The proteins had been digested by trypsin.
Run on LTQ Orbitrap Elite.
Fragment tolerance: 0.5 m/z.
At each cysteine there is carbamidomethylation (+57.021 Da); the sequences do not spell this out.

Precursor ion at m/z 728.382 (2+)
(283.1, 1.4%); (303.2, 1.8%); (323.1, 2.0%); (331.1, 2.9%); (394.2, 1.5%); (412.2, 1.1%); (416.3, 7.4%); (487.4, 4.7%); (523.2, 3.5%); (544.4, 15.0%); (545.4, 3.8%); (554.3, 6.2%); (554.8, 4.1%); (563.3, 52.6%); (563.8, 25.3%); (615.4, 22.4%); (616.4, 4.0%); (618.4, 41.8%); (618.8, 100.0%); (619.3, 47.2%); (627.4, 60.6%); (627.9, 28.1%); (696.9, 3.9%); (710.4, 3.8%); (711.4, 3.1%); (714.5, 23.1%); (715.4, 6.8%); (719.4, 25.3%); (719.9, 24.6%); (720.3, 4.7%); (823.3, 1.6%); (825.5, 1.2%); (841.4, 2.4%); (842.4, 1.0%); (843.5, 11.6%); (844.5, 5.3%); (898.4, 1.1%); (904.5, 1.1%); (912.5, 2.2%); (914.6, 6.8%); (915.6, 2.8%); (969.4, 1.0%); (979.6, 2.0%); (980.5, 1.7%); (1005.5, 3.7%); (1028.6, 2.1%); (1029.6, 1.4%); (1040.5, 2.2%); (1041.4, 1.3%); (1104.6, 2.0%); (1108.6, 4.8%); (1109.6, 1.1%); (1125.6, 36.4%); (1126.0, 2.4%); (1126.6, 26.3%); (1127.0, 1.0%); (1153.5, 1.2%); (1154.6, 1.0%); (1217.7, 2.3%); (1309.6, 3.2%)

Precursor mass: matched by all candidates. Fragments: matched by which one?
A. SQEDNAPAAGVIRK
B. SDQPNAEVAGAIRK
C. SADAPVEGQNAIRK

Candidate B. The b and y ions that match come to 6 for A, 19 for B and 9 for C.

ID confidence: almost certain, 99%
Peak identities:
y12^2	627.4
y11^2	563.3
y12-18^2	618.4
y11	1125.6
prec-18^2	719.4
y7	714.5
y6	615.4
y5	544.4
y8	843.5
y3	416.3
y7 13C	715.4
y9	914.6
y11-18^2	554.3
y8 13C	844.5
y11-17	1108.6
y4	487.4
y6 13C	616.4
y5 13C	545.4
b13	1309.6
b3	331.1
y9 13C	915.6
b8	841.4
b9	912.5
b11	1040.5
y10	1028.6
y10 13C	1029.6
b11 13C	1041.4
y8-18	825.5
y11-17 13C	1109.6
b8 13C	842.4